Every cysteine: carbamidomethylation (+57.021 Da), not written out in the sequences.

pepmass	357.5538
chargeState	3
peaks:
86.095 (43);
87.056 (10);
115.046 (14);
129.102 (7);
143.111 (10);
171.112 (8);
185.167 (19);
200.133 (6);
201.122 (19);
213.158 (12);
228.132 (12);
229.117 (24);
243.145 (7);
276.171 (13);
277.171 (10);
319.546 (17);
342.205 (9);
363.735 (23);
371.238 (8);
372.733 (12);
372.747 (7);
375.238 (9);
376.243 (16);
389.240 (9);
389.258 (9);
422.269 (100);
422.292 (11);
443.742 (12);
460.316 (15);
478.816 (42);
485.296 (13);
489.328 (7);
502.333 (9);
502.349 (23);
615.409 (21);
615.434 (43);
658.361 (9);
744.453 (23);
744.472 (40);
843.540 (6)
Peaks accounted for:
389.258	y3 +NKK
502.333	y4 +I
615.409	y5 +I
744.453	y6 +E
372.733	y6²⁺
843.540	y7 +V
422.269	y7²⁺
478.816	y8²⁺ +L
228.132	b3 +GGL
129.102	y1-H2O
371.238	y3-H2O
363.735	y6-H2O²⁺
87.056	a2
171.112	internal-GL
201.122	internal-VE-CO
213.158	internal-LV
229.117	internal-VE
243.145	internal-NK
86.095	immonium L/I
Sequence: GGLVEIINKK - probable, 90%
Modifications: none
Molecular formula: C48H87N13O14
Calculated monoisotopic mass: 1069.6495 Da
Precursor mass error: -9.3 ppm
Intensity explained: 56%
Bond coverage: 6 of 9
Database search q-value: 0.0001
Protein match: AT-rich interactive domain-containing protein 3B (ARID3B, Q8IVW6)
Species: Homo sapiens

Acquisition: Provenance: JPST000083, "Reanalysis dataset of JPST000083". The biological material was derived from Homo sapiens. The sample: strain: 414C2 induced pluripotent stem cell line; material: cells. Digestion enzyme: trypsin. The instrument was TripleTOF 5600.